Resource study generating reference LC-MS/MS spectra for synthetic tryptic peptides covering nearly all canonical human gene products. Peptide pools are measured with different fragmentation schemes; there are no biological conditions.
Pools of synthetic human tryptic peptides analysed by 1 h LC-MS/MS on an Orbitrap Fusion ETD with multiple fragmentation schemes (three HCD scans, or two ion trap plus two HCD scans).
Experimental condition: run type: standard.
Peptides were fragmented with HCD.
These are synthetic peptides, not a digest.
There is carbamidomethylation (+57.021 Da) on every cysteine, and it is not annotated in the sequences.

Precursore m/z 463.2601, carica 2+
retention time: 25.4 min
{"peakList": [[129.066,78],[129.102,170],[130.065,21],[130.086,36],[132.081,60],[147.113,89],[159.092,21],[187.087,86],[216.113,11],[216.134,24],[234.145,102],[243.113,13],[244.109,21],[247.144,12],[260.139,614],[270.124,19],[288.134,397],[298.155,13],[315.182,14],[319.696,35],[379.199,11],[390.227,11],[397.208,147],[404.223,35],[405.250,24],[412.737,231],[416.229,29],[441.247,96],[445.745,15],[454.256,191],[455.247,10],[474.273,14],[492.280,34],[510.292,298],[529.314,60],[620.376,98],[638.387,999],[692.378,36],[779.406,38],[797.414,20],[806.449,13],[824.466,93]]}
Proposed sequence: TWKIYSK
P(correct): 99%
Calculated monoisotopic mass: 924.5069 Da; Error: -1.4 ppm; Explained intensity: 89%; Measured neutral mass: 924.506 Da
Assignments:
mz,ion
638.387,y5
260.139,a2
288.134,b2
510.292,y4
412.737,y6²⁺
454.256,prec-H2O²⁺
129.102,y1-H2O
397.208,y3
234.145,y2
620.376,y5-H2O
824.466,y6
147.113,y1
529.314,b4
779.406,b6
130.086,y1-NH3
692.378,b5
319.696,y5²⁺
404.223,y6-NH3²⁺
492.280,y4-H2O
416.229,b3
216.134,y2-H2O
405.250,int KIY
159.092,immonium W
270.124,b2-H2O
315.182,int WK
806.449,y6-H2O
379.199,y3-H2O